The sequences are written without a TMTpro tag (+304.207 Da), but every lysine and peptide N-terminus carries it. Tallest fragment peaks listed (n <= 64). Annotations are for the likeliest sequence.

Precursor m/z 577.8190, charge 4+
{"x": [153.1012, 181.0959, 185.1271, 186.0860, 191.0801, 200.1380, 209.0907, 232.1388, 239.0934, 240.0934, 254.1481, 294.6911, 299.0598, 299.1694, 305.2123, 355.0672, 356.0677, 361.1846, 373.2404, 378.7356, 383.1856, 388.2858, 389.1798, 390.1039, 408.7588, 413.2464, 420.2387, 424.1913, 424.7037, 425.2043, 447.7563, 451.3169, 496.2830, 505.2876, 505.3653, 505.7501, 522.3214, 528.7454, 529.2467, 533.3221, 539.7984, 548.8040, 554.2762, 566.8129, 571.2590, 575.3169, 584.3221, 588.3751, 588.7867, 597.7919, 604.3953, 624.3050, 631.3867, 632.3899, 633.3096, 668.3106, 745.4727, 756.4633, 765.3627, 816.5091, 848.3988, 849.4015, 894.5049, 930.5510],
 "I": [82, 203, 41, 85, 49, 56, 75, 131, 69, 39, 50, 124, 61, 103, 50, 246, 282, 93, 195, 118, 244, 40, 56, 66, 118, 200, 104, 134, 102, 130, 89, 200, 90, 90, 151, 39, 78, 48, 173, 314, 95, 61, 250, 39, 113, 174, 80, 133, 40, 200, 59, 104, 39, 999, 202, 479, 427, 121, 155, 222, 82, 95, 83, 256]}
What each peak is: nothing assigned
Leading candidate: no reliable match
Observed mass: 2307.247 Da

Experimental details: Recorded for this sample: fraction: 7. Digestion enzyme: trypsin. The data were collected using HCD fragmentation.